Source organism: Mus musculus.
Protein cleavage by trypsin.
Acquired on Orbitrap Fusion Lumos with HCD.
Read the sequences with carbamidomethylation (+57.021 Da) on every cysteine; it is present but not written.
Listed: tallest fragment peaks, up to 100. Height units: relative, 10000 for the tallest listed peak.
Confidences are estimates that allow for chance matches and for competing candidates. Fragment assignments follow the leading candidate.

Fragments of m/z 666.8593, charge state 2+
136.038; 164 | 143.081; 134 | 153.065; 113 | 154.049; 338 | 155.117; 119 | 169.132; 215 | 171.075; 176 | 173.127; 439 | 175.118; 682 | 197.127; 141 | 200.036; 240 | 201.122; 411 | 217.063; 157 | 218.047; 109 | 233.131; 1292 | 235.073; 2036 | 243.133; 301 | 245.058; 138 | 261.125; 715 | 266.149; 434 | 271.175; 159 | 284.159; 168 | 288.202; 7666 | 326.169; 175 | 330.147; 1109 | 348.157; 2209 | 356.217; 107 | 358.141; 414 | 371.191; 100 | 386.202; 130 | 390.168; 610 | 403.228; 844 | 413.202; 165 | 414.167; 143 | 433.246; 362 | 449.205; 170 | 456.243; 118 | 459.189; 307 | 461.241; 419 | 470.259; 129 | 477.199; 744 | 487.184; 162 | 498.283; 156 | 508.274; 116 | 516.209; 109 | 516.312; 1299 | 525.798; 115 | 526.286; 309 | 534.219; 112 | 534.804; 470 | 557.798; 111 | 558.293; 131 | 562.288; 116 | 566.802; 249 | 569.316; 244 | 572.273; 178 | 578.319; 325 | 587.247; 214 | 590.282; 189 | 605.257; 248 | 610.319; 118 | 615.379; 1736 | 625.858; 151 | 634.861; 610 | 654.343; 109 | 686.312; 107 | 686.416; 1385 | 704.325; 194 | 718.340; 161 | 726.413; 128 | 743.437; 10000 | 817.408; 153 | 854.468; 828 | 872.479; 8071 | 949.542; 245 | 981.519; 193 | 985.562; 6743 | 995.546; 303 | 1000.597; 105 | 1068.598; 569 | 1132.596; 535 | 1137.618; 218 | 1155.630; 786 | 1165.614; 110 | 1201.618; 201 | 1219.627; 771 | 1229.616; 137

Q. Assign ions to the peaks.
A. y1 (175.118), y2 (288.202), y3 (403.228), y4 (516.312), y5 (615.379), y6 (686.416), y7 (743.437), y8 (872.479), y9 (985.562), y10 (1132.596), y10++ (566.802), y11 (1219.627), y11++ (610.319), b2 (201.122), b3 (348.157), b4 (461.241), b5 (590.282), b7 (718.340), b8 (817.408), y2-NH3 (271.175), y3-NH3 (386.202), y7-NH3 (726.413), y8-H2O (854.468), y10-CH4SO (1068.598), y10-CH4SO++ (534.804), y10-H2O++ (557.798), y10-NH3++ (558.293), y11-CH4SO (1155.630), y11-H2O (1201.618), y11-CH4SO++ (578.319), b3-CH4SO (284.159), b3-H2O (330.147), b5-CH4SO (526.286), b5-H2O (572.273), b7-CH4SO (654.343), b10-CH4SO (981.519), a2 (173.127), a4 (433.246), a5 (562.288), precursor-CH4SO++ (634.861), internal-SM[Oxidation]-H2O (217.063), internal-M[Oxidation]L-CO (233.131), internal-SM[Oxidation] (235.073), internal-LE (243.133), internal-M[Oxidation]L (261.125), internal-LEGA (371.191), internal-M[Oxidation]LE (390.168), internal-SM[Oxidation]LE (477.199)

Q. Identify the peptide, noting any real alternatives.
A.
1. ISM[Oxidation]LEGAVLDIR	confident

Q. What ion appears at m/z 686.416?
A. m/z 686.416 corresponds to y6, i.e. the last 6 residues (AVLDIR), charge 1+.

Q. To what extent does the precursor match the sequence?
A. The theoretical value, m/z 666.8632, yields a relative error of -5.9 ppm.

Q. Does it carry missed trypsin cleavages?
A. It has none.

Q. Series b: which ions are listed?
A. b2, b3, b4, b5, b7 and b8.